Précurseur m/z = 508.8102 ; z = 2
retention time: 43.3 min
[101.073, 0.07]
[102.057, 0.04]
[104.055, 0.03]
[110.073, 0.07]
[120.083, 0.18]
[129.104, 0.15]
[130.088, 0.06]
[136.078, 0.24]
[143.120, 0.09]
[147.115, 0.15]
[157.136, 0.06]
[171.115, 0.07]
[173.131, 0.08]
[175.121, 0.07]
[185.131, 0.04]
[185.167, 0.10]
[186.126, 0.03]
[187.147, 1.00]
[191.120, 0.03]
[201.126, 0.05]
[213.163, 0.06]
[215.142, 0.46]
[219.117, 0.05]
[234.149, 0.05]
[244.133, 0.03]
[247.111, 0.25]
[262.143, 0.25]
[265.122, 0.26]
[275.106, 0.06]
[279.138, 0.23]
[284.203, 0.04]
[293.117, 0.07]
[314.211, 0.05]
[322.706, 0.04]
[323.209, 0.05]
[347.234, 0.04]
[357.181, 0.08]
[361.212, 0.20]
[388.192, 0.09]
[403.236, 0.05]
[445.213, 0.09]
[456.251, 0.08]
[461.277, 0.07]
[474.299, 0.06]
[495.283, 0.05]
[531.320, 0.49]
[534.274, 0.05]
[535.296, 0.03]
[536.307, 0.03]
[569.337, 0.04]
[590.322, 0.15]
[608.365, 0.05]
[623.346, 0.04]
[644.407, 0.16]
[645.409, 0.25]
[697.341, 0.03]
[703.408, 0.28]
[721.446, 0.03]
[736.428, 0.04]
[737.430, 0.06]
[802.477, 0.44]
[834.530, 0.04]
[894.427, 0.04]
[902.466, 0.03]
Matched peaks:
  102.057 Imm-E
  129.104 y1-H2O
  130.088 y1-NH3
  147.115 y1
  187.147 a2
  215.142 b2
  234.149 y2
  314.211 b3
  347.234 y3
  357.181 internal IEN
  456.251 internal VIEN
  461.277 y4
  590.322 y5
  703.408 y6
  802.477 y7
Call: TLVIENISK
Conf.: almost certain, 99%
Modifications: none | Molecular formula: C45H81N11O15 | Precursor error: +14.2 ppm | Share of listed intensity explained: 40% | From protein: ABC transporter ATP-binding protein (C122C_1717, A0A9Q3SYI1) | Location: 2-10 | Neutral mass: 1015.606 Da | Residues the ladder does not order: T1-L2

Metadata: Sample details: material: bacterial cells; medium: meat simulation medium; time: exponential growth phase. Peptides were produced with trypsin as the protease. Recorded with HCD fragmentation (instrument: Q Exactive HF-X).